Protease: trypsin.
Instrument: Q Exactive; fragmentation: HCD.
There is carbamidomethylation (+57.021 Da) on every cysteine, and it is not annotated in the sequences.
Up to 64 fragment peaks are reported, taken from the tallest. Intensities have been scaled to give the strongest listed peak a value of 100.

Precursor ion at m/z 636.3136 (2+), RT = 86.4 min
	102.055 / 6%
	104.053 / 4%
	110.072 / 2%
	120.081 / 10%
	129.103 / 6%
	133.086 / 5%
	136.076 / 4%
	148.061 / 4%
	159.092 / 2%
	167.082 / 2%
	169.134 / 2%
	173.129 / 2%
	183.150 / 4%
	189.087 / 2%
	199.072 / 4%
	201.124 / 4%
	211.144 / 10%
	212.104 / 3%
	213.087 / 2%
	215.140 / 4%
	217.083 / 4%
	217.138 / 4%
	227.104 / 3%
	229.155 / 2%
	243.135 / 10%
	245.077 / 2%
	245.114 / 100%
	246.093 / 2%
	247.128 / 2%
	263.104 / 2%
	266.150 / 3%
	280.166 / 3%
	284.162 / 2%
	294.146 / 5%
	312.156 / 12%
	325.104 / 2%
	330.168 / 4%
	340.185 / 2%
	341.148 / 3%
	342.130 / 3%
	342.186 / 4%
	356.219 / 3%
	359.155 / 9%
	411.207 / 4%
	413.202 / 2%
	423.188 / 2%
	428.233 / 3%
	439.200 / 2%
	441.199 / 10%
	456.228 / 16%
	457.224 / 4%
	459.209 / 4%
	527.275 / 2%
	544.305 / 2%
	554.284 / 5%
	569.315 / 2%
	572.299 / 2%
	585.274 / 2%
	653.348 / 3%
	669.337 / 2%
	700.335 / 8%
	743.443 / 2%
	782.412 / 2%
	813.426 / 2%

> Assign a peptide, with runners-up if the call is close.
1) ESIELPLMNPE	secure, 99%

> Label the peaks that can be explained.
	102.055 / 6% a1
	104.053 / 4% Imm-M
	110.072 / 2% ?
	120.081 / 10% ?
	129.103 / 6% ?
	133.086 / 5% ?
	136.076 / 4% ?
	148.061 / 4% y1
	159.092 / 2% ?
	167.082 / 2% ?
	169.134 / 2% ?
	173.129 / 2% internal-SI-28
	183.150 / 4% internal-LP-28
	189.087 / 2% a2
	199.072 / 4% b2-18
	201.124 / 4% internal-SI
	211.144 / 10% internal-LP
	212.104 / 3% internal-NP
	213.087 / 2% ?
	215.140 / 4% internal-IE-28
	217.083 / 4% b2
	217.138 / 4% ?
	227.104 / 3% y2-18
	229.155 / 2% ?
	243.135 / 10% internal-IE
	245.077 / 2% ?
	245.114 / 100% y2
	246.093 / 2% internal-MN
	247.128 / 2% ?
	263.104 / 2% ?
	266.150 / 3% ?
	280.166 / 3% ?
	284.162 / 2% ?
	294.146 / 5% ?
	312.156 / 12% b3-18
	325.104 / 2% ?
	330.168 / 4% b3
	340.185 / 2% internal-ELP
	341.148 / 3% y3-18
	342.130 / 3% y3-17
	342.186 / 4% internal-PLM
	356.219 / 3% internal-IEL
	359.155 / 9% y3
	411.207 / 4% ?
	413.202 / 2% ?
	423.188 / 2% ?
	428.233 / 3% ?
	439.200 / 2% ?
	441.199 / 10% b4-18
	456.228 / 16% internal-PLMN
	457.224 / 4% ?
	459.209 / 4% b4
	527.275 / 2% ?
	544.305 / 2% ?
	554.284 / 5% b5-18
	569.315 / 2% ?
	572.299 / 2% b5
	585.274 / 2% y5-18
	653.348 / 3% ?
	669.337 / 2% ?
	700.335 / 8% y6
	743.443 / 2% ?
	782.412 / 2% ?
	813.426 / 2% y7

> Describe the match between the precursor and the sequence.
The expected m/z is 636.3130, making the error +0.9 ppm.

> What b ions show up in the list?
b2, b3, b4 and b5.